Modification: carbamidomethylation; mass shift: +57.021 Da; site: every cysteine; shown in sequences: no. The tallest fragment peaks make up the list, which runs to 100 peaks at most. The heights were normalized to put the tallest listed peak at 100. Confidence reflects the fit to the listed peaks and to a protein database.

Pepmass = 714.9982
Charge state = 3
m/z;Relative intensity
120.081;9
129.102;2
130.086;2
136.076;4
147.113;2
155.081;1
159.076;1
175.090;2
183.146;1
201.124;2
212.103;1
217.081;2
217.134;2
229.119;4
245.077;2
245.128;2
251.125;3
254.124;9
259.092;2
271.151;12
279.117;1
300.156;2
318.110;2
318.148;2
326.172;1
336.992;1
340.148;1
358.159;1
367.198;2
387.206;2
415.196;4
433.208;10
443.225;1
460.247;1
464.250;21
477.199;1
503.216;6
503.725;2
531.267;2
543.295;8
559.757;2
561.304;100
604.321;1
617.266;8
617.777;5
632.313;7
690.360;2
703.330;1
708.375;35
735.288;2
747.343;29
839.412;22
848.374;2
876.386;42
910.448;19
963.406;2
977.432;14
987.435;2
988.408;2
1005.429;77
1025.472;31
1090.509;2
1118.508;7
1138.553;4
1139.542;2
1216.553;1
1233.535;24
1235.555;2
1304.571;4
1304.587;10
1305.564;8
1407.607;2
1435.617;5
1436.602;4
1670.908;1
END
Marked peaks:
* 147.113 = y1
* 367.198 = y3
* 464.250 = y4
* 561.304 = y5
* 708.375 = y6
* 839.412 = y7
* 910.448 = y8
* 1025.472 = y9
* 1138.553 = y10
* 271.151 = b2
* 531.267 = b4
* 632.313 = b5
* 747.343 = b6
* 876.386 = b7
* 1005.429 = b8
* 503.216 = b8++
* 1118.508 = b9
* 559.757 = b9++
* 1233.535 = b10
* 617.266 = b10++
* 1304.571 = b11
* 1435.617 = b12
* 129.102 = y1-H2O
* 130.086 = y1-NH3
* 254.124 = b2-NH3
* 988.408 = b8-NH3
* 604.321 = a5
* 977.432 = a8
* 1090.509 = a9
* 155.081 = internal-PG
* 201.124 = internal-LD-CO
* 217.081 = internal-TD
* 217.134 = internal-FP-CO
* 229.119 = internal-LD
* 245.077 = internal-DE
* 245.128 = internal-FP
* 259.092 = internal-EE
* 279.117 = internal-MF
* 300.156 = internal-LDA
* 318.110 = internal-DAM
* 340.148 = internal-ELD-H2O
* 358.159 = internal-ELD
* 415.196 = internal-PPGY
* 477.199 = internal-PYTD
* 120.081 = imm. F
* 136.076 = imm. Y
Peptide candidates:
1. NRPYTDEELDAMFPPGYK, 99%
Modified residues: none
Calculated mass: 2141.9728 Da
Precursor error: -0.0 ppm
Explained intensity: 87%
Cleavages seen: 14 of 17
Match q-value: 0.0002
Measured neutral mass: 2141.973 Da

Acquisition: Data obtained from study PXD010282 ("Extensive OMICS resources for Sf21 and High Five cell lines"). The study covers Spodoptera frugiperda and Trichoplusia ni. The sample: strain: High Five; material: cells; extract: tryptic peptides, high pH reversed-phase prefractionated; method: MaxQuant Andromeda peak list, HCD FTMS. Digestion enzyme: trypsin. Fragment m/z values are singly charged equivalents where a charge could be assigned, and as recorded otherwise.